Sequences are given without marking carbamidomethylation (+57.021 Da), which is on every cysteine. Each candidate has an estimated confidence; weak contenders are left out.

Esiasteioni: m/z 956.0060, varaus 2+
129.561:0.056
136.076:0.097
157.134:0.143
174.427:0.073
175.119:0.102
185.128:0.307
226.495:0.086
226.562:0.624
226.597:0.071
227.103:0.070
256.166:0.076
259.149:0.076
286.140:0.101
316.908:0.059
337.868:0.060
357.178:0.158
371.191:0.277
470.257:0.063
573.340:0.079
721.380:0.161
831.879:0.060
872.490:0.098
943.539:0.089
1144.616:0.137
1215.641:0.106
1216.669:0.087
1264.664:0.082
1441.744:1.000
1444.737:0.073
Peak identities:
ion	m/z
y1 +R	175.119
y5	573.340
y7 +WL	872.490
y8 +A	943.539
y10 +NS	1144.616
y11 +A	1215.641
y13 +PE	1441.744
y13++	721.380
b2 +AL	185.128
b3 +A	256.166
b4 +D	371.191
b5 +V	470.257
a2	157.134
internal-PE	227.103
internal-ADV	286.140
Candidate peptides:
#1 ALADVPEANSAWLGEVIR, probability 99%
Chemical formula: C85H135N23O27; Calculated monoisotopic mass: 1909.9898 Da; Explained intensity: 63%; Cleavages seen: 10 of 17; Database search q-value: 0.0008; Precursor neutral mass: 1909.997 Da; Stretches of unproven order: A1-L2, P6-E7, N9-S10, W12-L13, G14-I17

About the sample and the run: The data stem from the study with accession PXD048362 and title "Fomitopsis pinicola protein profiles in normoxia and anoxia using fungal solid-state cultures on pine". Sample: Fomitopsis pinicola. The protease here was trypsin. For these measurements the instrument was Orbitrap Exploris 480.